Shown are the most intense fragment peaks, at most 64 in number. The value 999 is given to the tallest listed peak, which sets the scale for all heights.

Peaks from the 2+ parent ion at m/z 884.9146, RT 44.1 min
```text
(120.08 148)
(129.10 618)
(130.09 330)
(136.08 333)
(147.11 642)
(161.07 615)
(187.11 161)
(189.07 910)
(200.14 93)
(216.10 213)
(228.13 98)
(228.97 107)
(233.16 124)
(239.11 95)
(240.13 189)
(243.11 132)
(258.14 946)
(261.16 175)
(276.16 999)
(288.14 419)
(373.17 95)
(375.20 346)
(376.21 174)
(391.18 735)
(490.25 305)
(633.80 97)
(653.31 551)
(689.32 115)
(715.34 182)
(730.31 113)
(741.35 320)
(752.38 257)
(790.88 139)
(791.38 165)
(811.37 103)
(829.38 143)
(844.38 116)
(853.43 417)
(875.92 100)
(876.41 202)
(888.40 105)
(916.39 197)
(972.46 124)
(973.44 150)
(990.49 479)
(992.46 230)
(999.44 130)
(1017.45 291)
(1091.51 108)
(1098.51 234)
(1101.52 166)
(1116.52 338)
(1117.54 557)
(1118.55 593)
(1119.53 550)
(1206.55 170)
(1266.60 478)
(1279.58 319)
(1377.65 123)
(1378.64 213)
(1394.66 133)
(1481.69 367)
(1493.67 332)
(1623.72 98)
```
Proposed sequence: GMVSQFEHTVYVDEK
Confidence: confident, 99%
Competing matches: none
Elemental formula: C78H117N19O26S; Calculated mass: 1767.8138 Da; Matched intensity: 75%; Bond coverage: 13 of 14
Annotation: 120.08 -> imm. F | 129.10 -> y1-H2O | 130.09 -> y1-NH3 | 136.08 -> imm. Y | 147.11 -> y1 | 161.07 -> a2 | 187.11 -> internal VS | 189.07 -> b2 | 216.10 -> internal SQ | 239.11 -> internal HT | 258.14 -> y2-H2O | 276.16 -> y2 | 288.14 -> b3 | 373.17 -> y3-H2O | 391.18 -> y3 | 490.25 -> y4 | 633.80 -> y10++ | 653.31 -> y5 | 689.32 -> y11-NH3++ | 741.35 -> y12++ | 752.38 -> y6 | 790.88 -> y13++ | 791.38 -> y13++ isotope | 853.43 -> y7 | 916.39 -> b8 | 990.49 -> y8 | 999.44 -> b9-H2O | 1017.45 -> b9 | 1098.51 -> b10-H2O | 1101.52 -> y9-H2O | 1116.52 -> b10 | 1119.53 -> y9 | 1266.60 -> y10 | 1279.58 -> b11 | 1378.64 -> b12 | 1394.66 -> y11 | 1481.69 -> y12 | 1493.67 -> b13

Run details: The sample: organism: Metallosphaera javensis and Candidatus Micrarchaeota ARM-1; material: whole cells; treatment: co-culture with symbiont ARM-1. Proteolysis was carried out with trypsin. Fragment spectra were generated by HCD and measured on Orbitrap Exploris 480.